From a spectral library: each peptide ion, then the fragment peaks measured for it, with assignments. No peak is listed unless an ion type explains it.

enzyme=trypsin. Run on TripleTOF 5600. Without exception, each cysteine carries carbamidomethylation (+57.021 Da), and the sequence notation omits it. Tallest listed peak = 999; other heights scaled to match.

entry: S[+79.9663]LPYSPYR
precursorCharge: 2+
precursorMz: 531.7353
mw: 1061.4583
masses: [136.077, 158.093, 175.120, 183.110, 233.130, 253.092, 261.125, 280.168, 391.697, 418.211, 435.232, 482.746, 522.269, 685.328, 765.362, 782.380, 895.468]
heights: [225, 87, 266, 94, 723, 131, 319, 456, 448, 321, 347, 284, 756, 788, 44, 999, 58]
ion: ["imm. Y", "y1-NH3", "y1", "b2-H3PO4", "internal-PY-CO", "a2", "internal-PY", "b3-H3PO4", "y6^2", "y3-NH3", "y3", "precursor-H3PO4^2", "y4", "y5", "y6-NH3", "y6", "y7"]
Probability correct: 0.99